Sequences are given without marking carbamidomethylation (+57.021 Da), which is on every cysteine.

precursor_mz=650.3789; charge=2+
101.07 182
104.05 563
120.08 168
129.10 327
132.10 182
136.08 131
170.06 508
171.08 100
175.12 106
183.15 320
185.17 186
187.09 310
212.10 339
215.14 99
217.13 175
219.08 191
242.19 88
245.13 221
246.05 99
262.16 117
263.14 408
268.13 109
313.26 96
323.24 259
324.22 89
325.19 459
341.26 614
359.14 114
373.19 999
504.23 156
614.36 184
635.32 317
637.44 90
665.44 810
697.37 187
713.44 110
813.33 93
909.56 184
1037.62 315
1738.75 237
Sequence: KLVPNIPFQML - 99%
Molecular formula: C62H102N14O14S; Calculated monoisotopic mass: 1298.7421 Da; Precursor mass error: +0.9 ppm; Explained intensity: 60%; From protein: Pyruvate carboxylase (SMACR_05967, A0A8S8ZUM7); Taxon: Sordaria macrospora; Cleavage: one end was not made by the enzyme; Residues whose order the peaks leave open: K1-L2, P4-I6, P7-F8
Interpreted peaks:
- 132.10: y(1)
- 263.14: y(2)
- 635.32: y(5)
- 242.19: b(2)
- 341.26: b(3)
- 665.44: b(6)
- 909.56: b(8)
- 1037.62: b(9)
- 323.24: b(3)-18
- 324.22: b(3)-17
- 313.26: a(3)
- 637.44: a(6)
- 325.19: int. PNI
- 373.19: int. PFQ
- 504.23: int. PFQM
- 697.37: int. PNIPFQ
- 101.07: immonium Q
- 104.05: immonium M
- 120.08: immonium F

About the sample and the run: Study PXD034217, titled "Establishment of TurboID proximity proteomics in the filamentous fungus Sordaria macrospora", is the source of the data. The sample was obtained from Sordaria macrospora. Sample details: material: mycelium; medium: Sordaria Westergaard's medium with 50 nM biotin and 40 mg/L arginine; time: 4 days growth; treatment: biotin boost 10 µM, 30 min; extract: biotin affinity purification (Strep-Tactin). Digestion was done with trypsin. The instrument was Q Exactive HF. Fragments with a clear isotope pattern were recalculated as singly charged ions.